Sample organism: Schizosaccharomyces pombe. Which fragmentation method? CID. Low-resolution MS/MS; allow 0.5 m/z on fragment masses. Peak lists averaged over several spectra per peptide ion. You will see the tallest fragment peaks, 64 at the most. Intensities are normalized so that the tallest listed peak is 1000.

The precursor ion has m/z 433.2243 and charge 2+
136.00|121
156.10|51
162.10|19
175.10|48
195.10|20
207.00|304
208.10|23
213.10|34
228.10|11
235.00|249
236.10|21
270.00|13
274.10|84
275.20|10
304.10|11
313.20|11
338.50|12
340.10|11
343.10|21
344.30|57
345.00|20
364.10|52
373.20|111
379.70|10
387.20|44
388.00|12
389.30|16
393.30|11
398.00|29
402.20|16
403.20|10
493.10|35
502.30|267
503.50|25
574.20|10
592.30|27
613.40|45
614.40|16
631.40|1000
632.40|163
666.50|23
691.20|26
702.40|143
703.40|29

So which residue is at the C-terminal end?
R, arginine.

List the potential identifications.
YAEEVVR
Certainty: very high, 99%
Other candidates: -

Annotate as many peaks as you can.
y1 +R at 175.10, y2 +V at 274.10, y3 +V at 373.20, y4 +E at 502.30, y5 +E at 631.40, y6 +A at 702.40, b2 +YA at 235.00, b3 +E at 364.10, b4 +E at 493.10, b5 +V at 592.30, b6 +V at 691.20, y5-H2O at 613.40, a2 at 207.00, y5-H2O 13C at 614.40, y5 13C at 632.40, y6 13C at 703.40

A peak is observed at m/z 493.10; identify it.
For m/z 493.10, the assignment is b4: the first 4 residues (YAEE), charge 1+.

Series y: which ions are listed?
y1, y2, y3, y4, y5 and y6.